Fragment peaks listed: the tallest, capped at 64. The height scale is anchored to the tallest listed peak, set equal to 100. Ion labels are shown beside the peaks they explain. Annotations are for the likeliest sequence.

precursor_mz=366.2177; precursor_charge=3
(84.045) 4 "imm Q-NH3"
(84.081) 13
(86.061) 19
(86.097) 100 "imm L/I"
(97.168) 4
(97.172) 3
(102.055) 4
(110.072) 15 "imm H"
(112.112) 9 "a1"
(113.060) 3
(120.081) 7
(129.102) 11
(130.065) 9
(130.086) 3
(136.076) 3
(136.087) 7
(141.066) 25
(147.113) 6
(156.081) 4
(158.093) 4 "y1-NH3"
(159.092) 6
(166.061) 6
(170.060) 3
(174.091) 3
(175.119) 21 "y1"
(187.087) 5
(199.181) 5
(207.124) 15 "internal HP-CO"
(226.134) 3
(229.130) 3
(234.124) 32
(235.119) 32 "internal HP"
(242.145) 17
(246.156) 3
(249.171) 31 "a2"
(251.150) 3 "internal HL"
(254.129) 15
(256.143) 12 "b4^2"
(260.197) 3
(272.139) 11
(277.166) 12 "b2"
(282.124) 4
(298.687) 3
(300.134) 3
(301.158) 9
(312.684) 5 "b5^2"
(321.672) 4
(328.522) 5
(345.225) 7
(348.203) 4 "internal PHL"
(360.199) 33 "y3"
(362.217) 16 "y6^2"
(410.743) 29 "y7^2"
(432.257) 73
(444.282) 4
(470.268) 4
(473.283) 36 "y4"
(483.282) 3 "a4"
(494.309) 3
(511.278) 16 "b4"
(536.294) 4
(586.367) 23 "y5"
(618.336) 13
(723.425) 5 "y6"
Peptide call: (+26)-IHPHLIGQR
Est. probability: 85%
Other contenders: another sequence or form (15%)
Mods: an acetaldehyde adduct on the N-terminus | Calculated mass: 1095.6301 Da | Mass error: +1.0 ppm | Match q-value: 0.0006 | Protein match: Drosophila dodeca-satellite protein 1 (Dp1, Q9U982) | Position in protein: 1157-1165 | Order not shown by the fragments: I1-H2, G7-Q8

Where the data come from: The sample is from Drosophila melanogaster. Sample conditions: strain: S2R+; material: cells; genotype: control knockdown (lacZ dsRNA). Proteins were cut into peptides with trypsin. Spectra were recorded on Q Exactive Plus using HCD fragmentation.